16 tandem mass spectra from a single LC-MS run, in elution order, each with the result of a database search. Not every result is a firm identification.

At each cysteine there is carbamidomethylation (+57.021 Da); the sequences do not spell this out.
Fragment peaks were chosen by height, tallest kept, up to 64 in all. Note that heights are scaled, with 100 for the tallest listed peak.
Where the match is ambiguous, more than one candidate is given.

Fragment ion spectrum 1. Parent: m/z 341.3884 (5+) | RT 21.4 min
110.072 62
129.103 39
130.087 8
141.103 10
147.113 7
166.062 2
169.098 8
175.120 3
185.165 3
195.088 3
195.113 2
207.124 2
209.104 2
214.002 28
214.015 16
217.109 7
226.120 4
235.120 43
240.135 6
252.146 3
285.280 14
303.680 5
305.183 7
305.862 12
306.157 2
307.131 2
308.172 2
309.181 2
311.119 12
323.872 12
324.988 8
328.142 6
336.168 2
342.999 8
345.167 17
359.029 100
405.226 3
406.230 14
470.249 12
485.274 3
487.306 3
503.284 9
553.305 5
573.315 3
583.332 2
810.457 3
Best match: HPQKPAPHAVHPTGTK
Posterior probability: 0.90
Source protein: Solute carrier family 66 member 2 (SLC66A2, Q8N2U9)
Position in protein: 254-269
Labelled peaks:
immonium H 110.072
y1-H2O 129.103
y1-NH3 130.087
y1 147.113
a2 207.124
b2-H2O 217.109
b2 235.120
y5^2+ 252.146
y3 305.183
internal APH 306.157
internal HAV 308.172
internal HPT 336.168
b3-H2O 345.167
internal PHAV 405.226
y4 406.230
y5-H2O 485.274
y5 503.284
internal PAPHAV 573.315
y8 810.457

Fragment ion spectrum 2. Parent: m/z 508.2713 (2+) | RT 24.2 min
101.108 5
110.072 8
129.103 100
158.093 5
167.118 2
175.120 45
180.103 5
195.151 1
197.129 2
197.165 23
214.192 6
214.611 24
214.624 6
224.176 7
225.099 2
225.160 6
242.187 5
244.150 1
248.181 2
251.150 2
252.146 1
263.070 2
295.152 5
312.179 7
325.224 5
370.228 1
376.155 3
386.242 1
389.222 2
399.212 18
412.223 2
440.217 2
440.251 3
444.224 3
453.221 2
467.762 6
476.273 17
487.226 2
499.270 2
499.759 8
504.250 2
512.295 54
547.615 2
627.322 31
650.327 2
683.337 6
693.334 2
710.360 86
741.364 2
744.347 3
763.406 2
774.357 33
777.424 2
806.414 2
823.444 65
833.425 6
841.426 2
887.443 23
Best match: KLM(ox)DLSHR
Posterior probability: 0.99
Labelled peaks:
a1 101.108
immonium H 110.072
y1-NH3 158.093
y1 175.120
a2 214.192
b2-H2O 224.176
internal SH 225.099
b2-NH3 225.160
b2 242.187
internal M(ox)D 263.070
y2-NH3 295.152
y2 312.179
b3-CH4SO 325.224
internal LM(ox)D 376.155
b3 389.222
y3 399.212
y7-CH4SO^2+ 412.223
b4-CH4SO 440.251
y7^2+ 444.224
p-CH4SO^2+ 476.273
b4-NH3 487.226
p-H2O^2+ 499.270
p-NH3^2+ 499.759
b4 504.250
y4 512.295
y5 627.322
y6-CH4SO 710.360
y6 774.357
b7-CH4SO 777.424
y7-CH4SO 823.444
b7 841.426
y7 887.443

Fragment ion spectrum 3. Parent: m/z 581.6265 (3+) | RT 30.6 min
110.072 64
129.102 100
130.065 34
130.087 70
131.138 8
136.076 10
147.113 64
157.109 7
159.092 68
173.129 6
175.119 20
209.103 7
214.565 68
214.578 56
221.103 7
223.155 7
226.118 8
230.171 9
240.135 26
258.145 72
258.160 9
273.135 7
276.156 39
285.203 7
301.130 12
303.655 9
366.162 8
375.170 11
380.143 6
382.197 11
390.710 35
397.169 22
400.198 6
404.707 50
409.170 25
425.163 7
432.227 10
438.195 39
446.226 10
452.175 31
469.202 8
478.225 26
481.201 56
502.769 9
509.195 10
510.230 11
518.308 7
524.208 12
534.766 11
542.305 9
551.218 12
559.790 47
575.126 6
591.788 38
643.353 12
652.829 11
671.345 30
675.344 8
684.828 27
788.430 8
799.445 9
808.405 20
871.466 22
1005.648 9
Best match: RKEQEHM(ox)INWVEK
Posterior probability: 0.99
Source protein: ATP synthase peripheral stalk subunit b, mitochondrial (ATP5PB, P24539)
Position in protein: 209-221
Labelled peaks:
immonium H 110.072
y1-H2O 129.102
y1-NH3 130.087
y1 147.113
immonium W 159.092
y2-H2O 258.145
internal NW-CO 273.135
y2 276.156
b2 285.203
internal NW 301.130
internal M(ox)IN 375.170
internal NWV 400.198
b6^2+ 404.707
b7^2+ 478.225
internal EQEH 524.208
b8^2+ 534.766
b4 542.305
b9^2+ 591.788
a5 643.353
b5 671.345
y5 675.344
b10^2+ 684.828
y6 788.430
b6 808.405
y7-CH4SO 871.466

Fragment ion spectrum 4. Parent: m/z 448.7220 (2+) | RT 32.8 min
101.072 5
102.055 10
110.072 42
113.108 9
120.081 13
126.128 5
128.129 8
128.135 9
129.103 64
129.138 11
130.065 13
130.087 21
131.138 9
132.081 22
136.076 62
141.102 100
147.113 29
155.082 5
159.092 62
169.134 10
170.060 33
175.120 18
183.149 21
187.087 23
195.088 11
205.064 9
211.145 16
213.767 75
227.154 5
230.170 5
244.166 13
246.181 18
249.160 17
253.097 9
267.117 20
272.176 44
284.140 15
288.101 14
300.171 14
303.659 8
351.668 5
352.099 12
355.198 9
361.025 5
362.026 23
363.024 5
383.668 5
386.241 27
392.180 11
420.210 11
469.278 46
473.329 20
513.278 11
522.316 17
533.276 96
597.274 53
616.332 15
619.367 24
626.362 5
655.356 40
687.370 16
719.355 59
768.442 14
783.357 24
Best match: IWM(ox)GM(ox)VK
Posterior probability: 0.95
Source protein: Carnitine O-palmitoyltransferase 1, liver isoform (CPT1A, P50416)
Position in protein: 149-155
Labelled peaks:
y1-H2O 129.103
y1-NH3 130.087
y1 147.113
immonium W 159.092
y2 246.181
a2 272.176
b2 300.171
y6-NH3^2+ 383.668
y4-CH4SO 386.241
y6^2+ 392.180
y5-CH4SO 533.276
y5 597.274
y6-CH4SO 719.355
y6 783.357

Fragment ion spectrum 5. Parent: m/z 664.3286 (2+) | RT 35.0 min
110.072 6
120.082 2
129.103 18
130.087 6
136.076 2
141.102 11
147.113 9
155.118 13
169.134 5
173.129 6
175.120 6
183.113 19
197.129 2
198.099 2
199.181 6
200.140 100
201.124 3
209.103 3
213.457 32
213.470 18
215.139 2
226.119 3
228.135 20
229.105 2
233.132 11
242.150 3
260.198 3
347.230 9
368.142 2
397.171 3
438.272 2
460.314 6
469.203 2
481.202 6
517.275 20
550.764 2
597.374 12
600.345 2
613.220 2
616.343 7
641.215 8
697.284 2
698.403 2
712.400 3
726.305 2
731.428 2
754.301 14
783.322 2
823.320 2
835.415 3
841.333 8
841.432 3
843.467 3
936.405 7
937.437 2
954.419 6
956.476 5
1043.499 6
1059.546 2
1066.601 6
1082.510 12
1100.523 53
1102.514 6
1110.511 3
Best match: NIGSDEDHLSLK
Posterior probability: 0.99
Source protein: T-cell surface glycoprotein CD3 epsilon chain (CD3E, P07766)
Position in protein: 74-85
Labelled peaks:
immonium H 110.072
y1-H2O 129.103
y1-NH3 130.087
y1 147.113
internal LS-CO 173.129
internal LS-H2O 183.113
a2 200.140
internal LS 201.124
b2 228.135
y2 260.198
y3 347.230
y4 460.314
b5-H2O 469.203
y10^2+ 550.764
y5 597.374
y6 712.400
y8 956.476
y9 1043.499
y10-H2O 1082.510
y10 1100.523
Looks chimeric with: ATPSENLVPSSAR, 2+, precursor 664.84. Ions: y1 175.120, y5 517.275, y6 616.343, y8 843.467, y10 1059.546

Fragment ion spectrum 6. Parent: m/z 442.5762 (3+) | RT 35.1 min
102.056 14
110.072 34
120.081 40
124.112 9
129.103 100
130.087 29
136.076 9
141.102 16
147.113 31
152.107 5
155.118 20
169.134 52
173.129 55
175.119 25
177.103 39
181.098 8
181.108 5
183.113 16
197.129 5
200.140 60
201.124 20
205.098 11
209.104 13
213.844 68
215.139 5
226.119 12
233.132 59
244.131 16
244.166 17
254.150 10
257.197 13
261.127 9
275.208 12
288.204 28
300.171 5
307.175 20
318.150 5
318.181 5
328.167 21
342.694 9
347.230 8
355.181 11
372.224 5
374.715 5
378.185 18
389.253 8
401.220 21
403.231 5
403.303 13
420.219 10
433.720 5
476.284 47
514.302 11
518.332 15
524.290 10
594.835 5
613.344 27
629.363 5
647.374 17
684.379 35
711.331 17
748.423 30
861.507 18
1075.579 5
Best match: M(ox)IGFLTEDKKK
Posterior probability: 0.99
Source protein: T-cell surface glycoprotein CD3 gamma chain (CD3G, P09693)
Position in protein: 61-71
Labelled peaks:
immonium E 102.056
immonium F 120.081
y1-H2O 129.103
y1-NH3 130.087
y1 147.113
b2-CH4SO 197.129
a2 233.132
b3-CH4SO 254.150
y2-H2O 257.197
b2 261.127
y2 275.208
b3 318.150
internal IGF 318.181
internal DKK 372.224
y6^2+ 374.715
b4-CH4SO 401.220
y3 403.303
b5-CH4SO 514.302
y4 518.332
y5-H2O 629.363
y5 647.374
y6 748.423
y7 861.507

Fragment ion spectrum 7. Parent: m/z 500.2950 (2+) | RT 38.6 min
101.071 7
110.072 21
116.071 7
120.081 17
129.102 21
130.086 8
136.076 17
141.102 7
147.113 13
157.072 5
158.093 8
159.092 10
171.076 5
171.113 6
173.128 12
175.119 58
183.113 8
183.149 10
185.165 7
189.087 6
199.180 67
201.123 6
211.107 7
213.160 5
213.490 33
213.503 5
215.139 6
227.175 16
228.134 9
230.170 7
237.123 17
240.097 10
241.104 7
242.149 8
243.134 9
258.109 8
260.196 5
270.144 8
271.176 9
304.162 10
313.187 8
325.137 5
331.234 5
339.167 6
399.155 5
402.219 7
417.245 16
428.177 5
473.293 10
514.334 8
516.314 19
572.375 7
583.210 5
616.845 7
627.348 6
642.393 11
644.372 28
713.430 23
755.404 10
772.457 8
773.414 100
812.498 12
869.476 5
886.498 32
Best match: IIEQVLER
Posterior probability: 0.98
Labelled peaks:
immonium Q 101.071
y1-NH3 158.093
y1 175.119
internal VL-CO 185.165
a2 199.180
internal VL 213.160
internal IE-CO 215.139
b2 227.175
internal QV 228.134
internal EQ-H2O 240.097
internal IE 243.134
internal EQ 258.109
y2 304.162
y3 417.245
y4 516.314
y5-NH3 627.348
y5 644.372
y6-H2O 755.404
y6 773.414
y7-NH3 869.476
y7 886.498

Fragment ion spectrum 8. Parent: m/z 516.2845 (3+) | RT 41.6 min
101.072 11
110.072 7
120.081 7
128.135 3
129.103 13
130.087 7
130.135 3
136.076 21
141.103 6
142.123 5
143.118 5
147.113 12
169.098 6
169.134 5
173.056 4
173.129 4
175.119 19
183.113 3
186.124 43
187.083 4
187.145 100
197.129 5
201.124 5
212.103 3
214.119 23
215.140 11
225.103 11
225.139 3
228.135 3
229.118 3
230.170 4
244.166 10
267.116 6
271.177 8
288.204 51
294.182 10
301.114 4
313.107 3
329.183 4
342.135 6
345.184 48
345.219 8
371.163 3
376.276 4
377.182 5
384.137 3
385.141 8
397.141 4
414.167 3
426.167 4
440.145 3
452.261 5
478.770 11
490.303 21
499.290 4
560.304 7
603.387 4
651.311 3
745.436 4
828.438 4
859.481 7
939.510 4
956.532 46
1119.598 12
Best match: TINVYPNFRPTPK
Posterior probability: 0.99
Source protein: NADH dehydrogenase [ubiquinone] 1 beta subcomplex subunit 4 (NDUFB4, O95168)
Position in protein: 73-85
Labelled peaks:
immonium F 120.081
y1-H2O 129.103
y1-NH3 130.087
immonium Y 136.076
y1 147.113
internal NV-CO 186.124
a2 187.145
b2-H2O 197.129
internal PN 212.103
internal NV 214.119
b2 215.140
internal IN 228.135
y2 244.166
b3 329.183
internal NVY 377.182
internal RPTP 452.261
y8^2+ 478.770
y9^2+ 560.304
y6 745.436
y7 859.481
y8-NH3 939.510
y8 956.532
y9 1119.598

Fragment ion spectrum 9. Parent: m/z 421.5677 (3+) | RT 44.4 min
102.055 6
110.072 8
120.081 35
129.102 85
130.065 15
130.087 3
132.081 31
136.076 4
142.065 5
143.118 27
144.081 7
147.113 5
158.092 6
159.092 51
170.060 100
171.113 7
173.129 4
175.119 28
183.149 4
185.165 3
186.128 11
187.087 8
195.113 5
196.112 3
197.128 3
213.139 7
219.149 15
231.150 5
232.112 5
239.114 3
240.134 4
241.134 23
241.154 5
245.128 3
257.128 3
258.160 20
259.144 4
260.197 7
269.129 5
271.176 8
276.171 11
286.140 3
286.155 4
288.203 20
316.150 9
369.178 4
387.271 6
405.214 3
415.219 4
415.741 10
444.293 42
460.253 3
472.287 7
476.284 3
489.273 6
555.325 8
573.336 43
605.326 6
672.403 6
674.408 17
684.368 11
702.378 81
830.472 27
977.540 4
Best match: WVFKEEGVLR
Posterior probability: 0.99
Source protein: Dolichyl-diphosphooligosaccharide--protein glycosyltransferase 48 kDa subunit (DDOST, P39656)
Position in protein: 298-307
Labelled peaks:
immonium E 102.055
immonium F 120.081
y1-NH3 158.092
immonium W 159.092
y1 175.119
a2 258.160
y2-NH3 271.176
internal FK 276.171
internal EGV 286.140
b2 286.155
y2 288.203
y3 387.271
internal FKE 405.214
y7^2+ 415.741
y4 444.293
y8^2+ 489.273
y5-H2O 555.325
y5 573.336
y6-H2O 684.368
y6 702.378
y7 830.472
y8 977.540

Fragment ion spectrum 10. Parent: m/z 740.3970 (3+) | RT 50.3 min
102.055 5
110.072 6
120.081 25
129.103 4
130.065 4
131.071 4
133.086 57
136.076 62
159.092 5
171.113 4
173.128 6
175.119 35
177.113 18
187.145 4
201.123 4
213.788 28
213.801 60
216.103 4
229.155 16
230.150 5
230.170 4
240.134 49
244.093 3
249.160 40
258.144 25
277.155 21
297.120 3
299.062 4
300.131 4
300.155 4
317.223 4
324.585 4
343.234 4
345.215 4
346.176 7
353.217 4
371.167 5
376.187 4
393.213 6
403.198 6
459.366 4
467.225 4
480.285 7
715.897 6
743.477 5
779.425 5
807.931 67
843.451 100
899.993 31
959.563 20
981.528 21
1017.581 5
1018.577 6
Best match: GSIYLAGQNIQDVSLESLRR
Posterior probability: 0.90
Source protein: Iron-sulfur clusters transporter ABCB7, mitochondrial (ABCB7, O75027)
Position in protein: 527-546
Labelled peaks:
immonium E 102.055
immonium Y 136.076
internal SI-CO 173.128
y1 175.119
internal SI 201.123
a3 230.150
b3-H2O 240.134
internal QD 244.093
internal IY-CO 249.160
b3 258.144
internal IY 277.155
internal GQN 300.131
internal AGQN 371.167
b4-H2O 403.198
y8^2+ 480.285
y13^2+ 779.425
y14^2+ 807.931
y15^2+ 843.451
y16^2+ 899.993
y8 959.563
y17^2+ 981.528

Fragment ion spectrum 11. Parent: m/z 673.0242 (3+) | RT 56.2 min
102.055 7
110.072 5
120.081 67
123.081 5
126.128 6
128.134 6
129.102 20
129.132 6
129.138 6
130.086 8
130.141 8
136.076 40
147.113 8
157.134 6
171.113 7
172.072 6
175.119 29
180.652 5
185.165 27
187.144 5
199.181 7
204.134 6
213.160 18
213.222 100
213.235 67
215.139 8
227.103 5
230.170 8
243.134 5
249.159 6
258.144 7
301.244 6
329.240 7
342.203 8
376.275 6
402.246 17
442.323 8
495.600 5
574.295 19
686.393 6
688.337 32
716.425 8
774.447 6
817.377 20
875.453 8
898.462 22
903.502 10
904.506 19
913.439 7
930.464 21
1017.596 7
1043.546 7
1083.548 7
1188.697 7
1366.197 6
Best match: IVEVFGTEVLLENGDINR
Posterior probability: 0.99
Source protein: Dephospho-CoA kinase domain-containing protein (DCAKD, Q8WVC6)
Position in protein: 49-66
Labelled peaks:
immonium E 102.055
immonium F 120.081
y1 175.119
a2 185.165
b2 213.160
b3 342.203
y3 402.246
y5 574.295
y6 688.337
y7 817.377
b8 875.453
y8-NH3 913.439
y8 930.464
y9 1043.546

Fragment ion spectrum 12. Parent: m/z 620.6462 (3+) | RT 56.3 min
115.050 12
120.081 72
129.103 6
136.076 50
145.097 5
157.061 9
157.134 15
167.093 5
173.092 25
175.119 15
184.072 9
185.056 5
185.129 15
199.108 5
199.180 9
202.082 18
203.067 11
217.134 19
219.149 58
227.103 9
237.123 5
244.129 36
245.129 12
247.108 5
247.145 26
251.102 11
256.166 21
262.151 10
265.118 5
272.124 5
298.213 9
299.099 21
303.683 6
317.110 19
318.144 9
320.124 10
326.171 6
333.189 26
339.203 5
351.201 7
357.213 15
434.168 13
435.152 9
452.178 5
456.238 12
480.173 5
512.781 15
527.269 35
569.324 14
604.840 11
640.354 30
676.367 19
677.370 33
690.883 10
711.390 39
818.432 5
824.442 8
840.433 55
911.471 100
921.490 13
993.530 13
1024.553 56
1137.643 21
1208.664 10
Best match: M(ox)LFDEAIISASSYQLR
Posterior probability: 0.90
Labelled peaks:
immonium F 120.081
immonium Y 136.076
y1 175.119
y8^2+ 456.238
y9^2+ 512.781
y10^2+ 569.324
y11^2+ 604.840
y7 824.442
y8 911.471
y9 1024.553
y10 1137.643
y11 1208.664

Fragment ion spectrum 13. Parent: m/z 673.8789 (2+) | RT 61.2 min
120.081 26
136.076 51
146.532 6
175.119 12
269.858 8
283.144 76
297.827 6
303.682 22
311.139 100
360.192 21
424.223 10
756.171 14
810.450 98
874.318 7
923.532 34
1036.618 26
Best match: YFILPYVIYR
Posterior probability: 0.90
Labelled peaks:
immonium F 120.081
immonium Y 136.076
y1 175.119
a2 283.144
b2 311.139
internal PYV 360.192
b3 424.223
y6 810.450
y7 923.532
y8 1036.618

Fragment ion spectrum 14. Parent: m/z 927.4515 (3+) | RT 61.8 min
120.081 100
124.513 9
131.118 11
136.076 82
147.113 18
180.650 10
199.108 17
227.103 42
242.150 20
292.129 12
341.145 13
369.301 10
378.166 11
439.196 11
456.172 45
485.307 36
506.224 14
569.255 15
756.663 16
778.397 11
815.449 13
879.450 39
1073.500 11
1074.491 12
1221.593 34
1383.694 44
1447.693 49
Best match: LQYDVYQYFLPENDLTEEM(ox)LLK
Posterior probability: 0.90
Source protein: Transmembrane 7 superfamily member 3 (TM7SF3, Q9NS93)
Position in protein: 192-213
Labelled peaks:
immonium F 120.081
immonium Y 136.076
y1 147.113
internal PE-CO 199.108
internal PE 227.103
b2 242.150
internal QY 292.129
internal PEN 341.145
internal YDV 378.166
internal QYF 439.196
internal PEND 456.172
internal QYDV 506.224
internal PENDL 569.255
y6 778.397
y7-CH4SO 815.449
y7 879.450
b8 1073.500
y10 1221.593
y12-CH4SO 1383.694
y12 1447.693

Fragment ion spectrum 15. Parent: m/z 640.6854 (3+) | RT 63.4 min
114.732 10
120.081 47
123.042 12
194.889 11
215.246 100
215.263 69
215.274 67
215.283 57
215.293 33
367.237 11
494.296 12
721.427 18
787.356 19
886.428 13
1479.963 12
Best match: NHM(ox)AVAFVLSLGVAALYK
Posterior probability: 0.60
Labelled peaks:
immonium F 120.081
y4 494.296
y7 721.427
b7 787.356
b8 886.428

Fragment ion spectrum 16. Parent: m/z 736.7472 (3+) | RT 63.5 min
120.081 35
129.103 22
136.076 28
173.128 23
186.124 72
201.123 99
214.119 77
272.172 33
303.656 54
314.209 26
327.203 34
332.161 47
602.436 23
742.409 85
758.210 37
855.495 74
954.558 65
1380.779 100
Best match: NVLAPYAVPSELVLVEEIPR
Posterior probability: 0.90
Source protein: Malonate--CoA ligase ACSF3, mitochondrial (ACSF3, Q4G176)
Position in protein: 539-558
Labelled peaks:
immonium Y 136.076
a2 186.124
b2 214.119
y2 272.172
b3 327.203
internal APY 332.161
y6 742.409
y7 855.495
y8 954.558
y12 1380.779

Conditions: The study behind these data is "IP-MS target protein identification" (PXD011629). enzyme=trypsin. The fragments were produced by HCD.